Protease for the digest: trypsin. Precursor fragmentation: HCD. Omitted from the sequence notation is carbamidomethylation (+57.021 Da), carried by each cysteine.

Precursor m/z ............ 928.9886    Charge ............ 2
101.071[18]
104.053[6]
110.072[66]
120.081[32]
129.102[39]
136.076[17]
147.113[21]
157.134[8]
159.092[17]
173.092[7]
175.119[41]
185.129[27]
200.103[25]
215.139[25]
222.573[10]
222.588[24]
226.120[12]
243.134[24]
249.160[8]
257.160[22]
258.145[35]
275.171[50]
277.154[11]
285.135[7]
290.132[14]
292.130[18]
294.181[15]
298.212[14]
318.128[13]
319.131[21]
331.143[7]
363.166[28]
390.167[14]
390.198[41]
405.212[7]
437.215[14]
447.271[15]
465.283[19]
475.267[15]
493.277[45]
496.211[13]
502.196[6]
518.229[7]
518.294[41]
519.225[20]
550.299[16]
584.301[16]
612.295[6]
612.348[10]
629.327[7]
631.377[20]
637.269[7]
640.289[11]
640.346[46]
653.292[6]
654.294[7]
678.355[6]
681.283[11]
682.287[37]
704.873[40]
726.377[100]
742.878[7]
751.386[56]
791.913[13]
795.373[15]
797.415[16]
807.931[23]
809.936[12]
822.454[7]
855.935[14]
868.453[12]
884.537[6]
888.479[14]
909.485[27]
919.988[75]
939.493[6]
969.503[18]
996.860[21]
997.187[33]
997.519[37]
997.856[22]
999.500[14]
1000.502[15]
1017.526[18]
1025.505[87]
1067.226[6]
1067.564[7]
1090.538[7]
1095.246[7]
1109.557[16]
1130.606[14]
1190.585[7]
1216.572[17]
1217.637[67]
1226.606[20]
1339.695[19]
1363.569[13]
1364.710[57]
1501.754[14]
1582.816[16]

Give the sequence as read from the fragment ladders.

Precursor m/z 928.9886 at 2+ works out to 1855.963 Da neutral mass.

y-ion ladder, read starting at the C-terminus, from H2O plus a proton (19.018):
y1 147.113: +128.095 = K
y2 275.171: +128.058 = Q
y3 390.198: +115.027 = D
y4 518.294: +128.096 = K
y5 631.377: +113.083 = L/I
y7 888.479: +257.102 = a gap that could be A + W, or C(+57.02) + P, or E + Q
y8 1017.526: +129.047 = E
y9 1130.606: +113.080 = L/I
y10 1217.637: +87.031 = S
y11 1364.710: +147.073 = F
y12 1501.754: +137.044 = H
Gap from the last y ion to MH+: 355.22 = an unresolved gap

The b series is read from the N-terminus and starts from a proton (1.007):
b2 243.134: +242.127 = a gap that could be E + L/I, or K + N
b4 493.277: +250.143 = a gap that could be H + L/I
b5 640.346: +147.069 = F
b? 969.503: +329.157 = an unresolved gap
b? 1226.606: +257.103 = a gap that could be A + W, or C(+57.02) + P, or E + Q
b? 1339.695: +113.089 = L/I
b? 1582.816: +243.121 = a gap that could be D + K, or R + S
From the end of the b ladder to the whole peptide (MH+, less water): 256.14 = a gap that could be K + Q

The complement of y 1501.754 lies 113.09 from b 243.134: L/I

These steps get as far as <gap 242.127>LHFSLE<gap 257.103>LKDQK, leaving the gaps open. Leu and Ile weigh the same, so both are written L.

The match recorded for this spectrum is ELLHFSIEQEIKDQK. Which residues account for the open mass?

The gap of 242.127 is EL, calculated 242.127.
The gap of 257.103 is QE, calculated 257.101.
Peptide mass: 1855.968 Da (calculated).

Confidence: secure, 99%
Matched peaks: 147.113 -> y1; 275.171 -> y2; 390.198 -> y3; 518.294 -> y4; 631.377 -> y5; 888.479 -> y7; 1017.526 -> y8; 1130.606 -> y9; 1217.637 -> y10; 1364.710 -> y11; 1501.754 -> y12; 751.386 -> y12^2; 807.931 -> y13^2; 243.134 -> b2; 493.277 -> b4; 640.346 -> b5; 969.503 -> b8; 1226.606 -> b10; 1339.695 -> b11; 1582.816 -> b13; 791.913 -> b13^2; 855.935 -> b14^2; 129.102 -> y1-18; 257.160 -> y2-18; 258.145 -> y2-17; 1000.502 -> y8-17; 742.878 -> y12-17^2; 475.267 -> b4-18; 822.454 -> b7-18; 215.139 -> a2; 465.283 -> a4; 612.348 -> a5; 919.988 -> p-18^2; 285.135 -> int. HF; 101.071 -> Imm-Q; 110.072 -> Imm-H; 120.081 -> Imm-F